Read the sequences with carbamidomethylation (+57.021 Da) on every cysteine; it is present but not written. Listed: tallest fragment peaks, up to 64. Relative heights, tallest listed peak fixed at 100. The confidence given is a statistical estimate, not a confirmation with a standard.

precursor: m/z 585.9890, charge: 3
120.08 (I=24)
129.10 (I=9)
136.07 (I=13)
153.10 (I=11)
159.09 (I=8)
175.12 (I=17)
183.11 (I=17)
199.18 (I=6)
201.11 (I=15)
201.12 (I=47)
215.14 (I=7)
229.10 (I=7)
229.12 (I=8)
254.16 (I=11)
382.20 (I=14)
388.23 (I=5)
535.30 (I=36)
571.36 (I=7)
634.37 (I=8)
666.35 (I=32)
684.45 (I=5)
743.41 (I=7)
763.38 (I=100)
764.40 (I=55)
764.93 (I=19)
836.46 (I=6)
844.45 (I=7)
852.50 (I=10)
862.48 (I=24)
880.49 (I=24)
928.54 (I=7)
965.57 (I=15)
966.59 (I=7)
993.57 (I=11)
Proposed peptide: EVPRPLSTLPMFNVR
Probability: 0.99
Also possible: nothing close
Modifications: none; Error: -2.8 ppm; Share of listed intensity explained: 65%; Bond coverage: 7 of 14; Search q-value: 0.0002; Protein's organism: Rattus norvegicus; Measured neutral mass: 1754.945 Da; Stretches of unproven order: E1-V2, P3-T8, N13-V14
Fragment matches: 175.12: y1, 388.23: y3, 535.30: y4, 666.35: y5, 763.38: y6, 382.20: y6^2, 229.12: b2, 880.49: b8, 993.57: b9, 862.48: b8-H2O, 201.12: a2, 852.50: a8, 201.11: int(PM-CO), 215.14: int(TL), 229.10: int(PM), 254.16: int(PR), 120.08: Imm-F

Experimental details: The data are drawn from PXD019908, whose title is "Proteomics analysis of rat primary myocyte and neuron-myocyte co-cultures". This sample is of Rattus norvegicus origin. Digestion: trypsin. Instrument for these spectra: Q Exactive.